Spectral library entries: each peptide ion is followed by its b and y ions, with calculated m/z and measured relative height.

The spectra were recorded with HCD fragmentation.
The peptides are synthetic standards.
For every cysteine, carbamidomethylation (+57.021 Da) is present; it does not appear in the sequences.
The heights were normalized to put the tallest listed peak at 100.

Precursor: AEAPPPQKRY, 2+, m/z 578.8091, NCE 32
443.251(100) "y7++"
788.441(45) "y6"
885.494(41) "y7"
201.087(34) "b2"
394.724(28) "y6++"
478.769(25) "y8++"
691.389(19) "y5"
272.124(11) "b3"
956.531(9) "y8"
346.198(5) "y5++"
338.182(2) "y2"
369.177(2) "b4"
466.277(2) "y3"
543.291(2) "y9++"
594.336(2) "y4"

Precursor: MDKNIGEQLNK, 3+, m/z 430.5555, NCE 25
579.809(100) "y10++"
688.362(43) "y6"
522.296(25) "y9++"
502.298(20) "y4"
631.341(19) "y5"
374.240(17) "y3"
261.156(15) "y2"
915.489(13) "y8"
489.213(12) "b4"
147.113(10) "y1"
801.446(8) "y7"
602.297(6) "b5"
247.075(5) "b2"
394.684(5) "b7++"
659.318(4) "b6"
788.361(4) "b7"
375.170(3) "b3"
458.713(3) "b8++"
251.653(2) "y4++"
330.163(2) "b6++"
916.419(1) "b8"

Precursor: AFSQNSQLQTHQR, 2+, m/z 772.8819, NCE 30
997.517(100) "y8"
669.343(96) "y5"
1111.560(88) "y9"
663.829(87) "y11++"
782.427(84) "y6"
541.284(81) "y4"
440.236(63) "y3"
219.113(57) "b2"
303.178(57) "y2"
910.485(53) "y7"
175.119(31) "y1"
1326.651(31) "y11"
556.284(19) "y9++"
1239.619(13) "y10"
635.278(10) "b6"
620.313(9) "y10++"
737.363(9) "y12++"
306.145(8) "b3"
548.246(8) "b5"

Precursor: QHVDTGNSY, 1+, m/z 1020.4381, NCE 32
365.193(100) "b3"
266.125(92) "b2"
892.380(22) "y8"
839.364(20) "b8"
581.268(18) "b5"
480.220(14) "b4"
541.225(12) "y5"
752.332(10) "b7"
755.321(10) "y7"
638.289(8) "b6"

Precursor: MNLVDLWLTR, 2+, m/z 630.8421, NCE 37
246.091(100) "b2"
803.441(92) "y6"
688.414(64) "y5"
902.509(62) "y7"
1015.594(38) "y8"
359.175(27) "b3"
575.330(24) "y4"
175.119(17) "y1"
1129.636(15) "y9"
389.251(12) "y3"
276.167(10) "y2"

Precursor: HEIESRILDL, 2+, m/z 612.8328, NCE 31
958.557(100) "y8"
1087.599(66) "y9"
267.109(65) "b2"
845.473(35) "y7"
547.285(21) "b9++"
716.430(19) "y6"
433.230(12) "b7++"
489.772(10) "b8++"
380.193(8) "b3"

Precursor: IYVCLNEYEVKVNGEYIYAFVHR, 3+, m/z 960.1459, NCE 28
277.155(100) "b2"
1301.642(68) "y21++"
792.415(59) "y6"
1252.107(47) "y20++"
1115.550(34) "y18++"
1172.092(28) "y19++"
994.007(26) "y16++"
798.420(25) "y13++"
175.119(23) "y1"
905.499(22) "y7"
376.223(19) "b3"
1068.562(19) "y8"
1254.627(18) "y10"
1368.670(18) "y11"
627.817(16) "y10++"
1161.062(16) "b19++"
629.352(15) "y5"
536.254(14) "b4"
558.315(14) "y4"
847.954(14) "y14++"
1467.738(14) "y12"
892.423(10) "b7"
411.246(9) "y3"
912.476(9) "y15++"
1044.011(9) "b17++"
312.178(8) "y2"
1197.605(8) "y9"
1595.833(8) "y13"
396.711(6) "y6++"

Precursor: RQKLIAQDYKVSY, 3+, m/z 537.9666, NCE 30
269.113(100) "y2"
672.393(85) "b11++"
622.859(65) "b10++"
182.081(60) "y1"
477.280(40) "b8++"
526.346(40) "b4"
639.430(35) "b5"
774.367(35) "y6"
320.219(30) "b5++"
413.262(25) "b3"
659.340(25) "y5"
715.909(25) "b12++"
263.677(20) "b4++"
496.277(20) "y4"
558.812(20) "b9++"
973.463(20) "y8"
710.467(15) "b6"
902.425(15) "y7"
355.737(10) "b6++"
419.767(10) "b7++"
953.553(10) "b8"
1116.616(10) "b9"

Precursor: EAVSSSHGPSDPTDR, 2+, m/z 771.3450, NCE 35
488.246(100) "y4"
844.380(35) "y8"
175.119(20) "y1"
787.358(16) "y7"
201.087(15) "b2"
491.223(12) "y9++"
1054.444(11) "b11"
981.438(9) "y9"
621.771(8) "y12++"
1242.535(7) "y12"
1068.470(6) "y10"
300.155(4) "b3"
671.305(4) "y13++"
698.310(4) "b7"
1155.503(4) "y11"
534.739(3) "y10++"
578.255(3) "y11++"
387.187(2) "b4"
603.273(2) "y5"
706.824(2) "y14++"
290.146(1) "y2"
690.305(1) "y6"

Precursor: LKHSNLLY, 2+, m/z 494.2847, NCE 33
182.081(100) "y1"
693.404(97) "b6"
347.206(42) "b6++"
295.165(28) "y2"
580.320(28) "b5"
403.748(27) "b7++"
806.488(25) "b7"
242.186(10) "b2"
379.245(6) "b3"
609.324(6) "y5"
746.383(6) "y6"
290.664(5) "b5++"
874.478(4) "y7"
466.277(2) "b4"

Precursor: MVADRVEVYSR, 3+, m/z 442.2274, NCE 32
547.783(100) "y9++"
597.317(53) "y10++"
454.751(19) "y7++"
175.119(8) "y1"
524.283(6) "y4"
653.325(6) "y5"
512.265(5) "y8++"
752.394(5) "y6"
231.116(4) "b2"
425.214(4) "y3"
262.151(1) "y2"